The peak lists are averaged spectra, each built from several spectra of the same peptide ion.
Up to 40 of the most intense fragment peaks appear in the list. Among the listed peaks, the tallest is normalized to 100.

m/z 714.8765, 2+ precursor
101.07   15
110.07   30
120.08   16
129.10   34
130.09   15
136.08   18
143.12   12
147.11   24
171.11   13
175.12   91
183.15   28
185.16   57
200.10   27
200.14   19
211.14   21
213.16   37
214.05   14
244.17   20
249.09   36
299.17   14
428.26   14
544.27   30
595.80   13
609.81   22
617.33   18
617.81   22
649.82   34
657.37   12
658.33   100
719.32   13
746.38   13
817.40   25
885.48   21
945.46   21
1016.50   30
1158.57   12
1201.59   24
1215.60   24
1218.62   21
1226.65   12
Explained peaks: y1 +R 175.12; y4 +PGV 428.26; y6 +TQ 657.37; y8 +VE 885.48; y11 +PVD(na) 1218.62; y11²⁺ 609.81; y12²⁺ +P 658.33; b2 +LP 211.14; b5 +PVD(na) 544.27; y11-NH3 1201.59; y12-NH3²⁺ 649.82; a2 183.15; immonium Q 101.07
Interpretation: LPPVDVETQPGVR and a sodium ion in place of a proton (+21.982 Da), position not fixed by the fragments, probability 99%
Source protein: Histidinol dehydrogenase (hisD, P06988)
Protein positions: 104-116

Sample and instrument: Source organism: Escherichia coli. The fragmentation method was HCD.